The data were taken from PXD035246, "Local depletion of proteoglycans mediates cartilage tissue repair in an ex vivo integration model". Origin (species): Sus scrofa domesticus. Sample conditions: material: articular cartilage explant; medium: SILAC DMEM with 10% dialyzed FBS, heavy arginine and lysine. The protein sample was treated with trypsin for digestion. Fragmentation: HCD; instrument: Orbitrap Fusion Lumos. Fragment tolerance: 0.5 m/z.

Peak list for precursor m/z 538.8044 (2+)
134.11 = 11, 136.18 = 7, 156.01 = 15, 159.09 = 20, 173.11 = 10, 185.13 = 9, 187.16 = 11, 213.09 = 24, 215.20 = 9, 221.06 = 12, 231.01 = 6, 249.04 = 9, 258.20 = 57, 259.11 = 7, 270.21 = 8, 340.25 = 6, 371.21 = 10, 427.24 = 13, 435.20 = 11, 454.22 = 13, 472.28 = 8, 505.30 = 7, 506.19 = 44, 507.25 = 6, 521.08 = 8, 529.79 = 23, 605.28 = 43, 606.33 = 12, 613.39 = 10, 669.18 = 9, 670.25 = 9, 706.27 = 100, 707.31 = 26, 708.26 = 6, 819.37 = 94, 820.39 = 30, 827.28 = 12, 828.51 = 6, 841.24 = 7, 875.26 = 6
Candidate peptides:
  TGVLTVASYR[Label:13C(6)15N(4)]: 99%
Molecular formula: C41[13C]6H79N9[15N]4O15; Monoisotopic mass: 1075.5901 Da; Precursor error: +3.8 ppm; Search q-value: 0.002; Observed mass: 1075.594 Da
Annotation: 136.18 [immonium Y], 159.09 [b2], 185.13 [y1], 258.20 [b3], 371.21 [b4], 435.20 [y3], 454.22 [b5-H2O], 472.28 [b5], 506.19 [y4], 507.25 [y4 isotope], 529.79 [precursor-H2O++], 605.28 [y5], 606.33 [y5 isotope], 706.27 [y6], 707.31 [y6 isotope], 819.37 [y7], 820.39 [y7 isotope]